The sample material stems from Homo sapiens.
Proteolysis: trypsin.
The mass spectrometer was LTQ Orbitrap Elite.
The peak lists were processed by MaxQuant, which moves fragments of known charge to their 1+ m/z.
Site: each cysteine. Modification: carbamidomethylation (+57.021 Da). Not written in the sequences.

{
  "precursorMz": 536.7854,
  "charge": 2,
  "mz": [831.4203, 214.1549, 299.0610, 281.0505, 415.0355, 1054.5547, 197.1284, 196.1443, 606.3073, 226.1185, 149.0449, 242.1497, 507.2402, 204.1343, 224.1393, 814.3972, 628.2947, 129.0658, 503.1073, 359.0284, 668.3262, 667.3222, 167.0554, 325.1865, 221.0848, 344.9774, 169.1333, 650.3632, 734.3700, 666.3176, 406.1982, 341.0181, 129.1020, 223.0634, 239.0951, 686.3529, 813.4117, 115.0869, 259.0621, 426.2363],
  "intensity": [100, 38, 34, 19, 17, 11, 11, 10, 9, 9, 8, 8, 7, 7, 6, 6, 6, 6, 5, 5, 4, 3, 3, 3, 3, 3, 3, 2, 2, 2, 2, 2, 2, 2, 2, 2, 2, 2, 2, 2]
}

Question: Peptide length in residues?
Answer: 10 residues in total.

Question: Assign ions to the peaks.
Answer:
204.1343  y2 +GK
507.2402  y5 +TSD
606.3073  y6 +V
734.3700  y7 +Q
831.4203  y8 +P
242.1497  b2 +QI
129.1020  y1-18
813.4117  y8-18
814.3972  y8-17
224.1393  b2-18
214.1549  a2
226.1185  int PQ
325.1865  int PQV
426.2363  int PQVT
628.2947  int PQVTSD

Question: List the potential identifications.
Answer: QIPQVTSDGK
Probability: 99%

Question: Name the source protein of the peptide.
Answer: ATP-dependent RNA helicase DDX1 (DDX1, Q92499), residues 390 to 399.

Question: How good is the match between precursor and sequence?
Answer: The m/z should be 536.7853 in theory, so the error is +0.2 ppm.

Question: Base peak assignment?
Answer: Assignment for m/z 831.4203: y8, i.e. the last 8 residues (PQVTSDGK), charge 1+.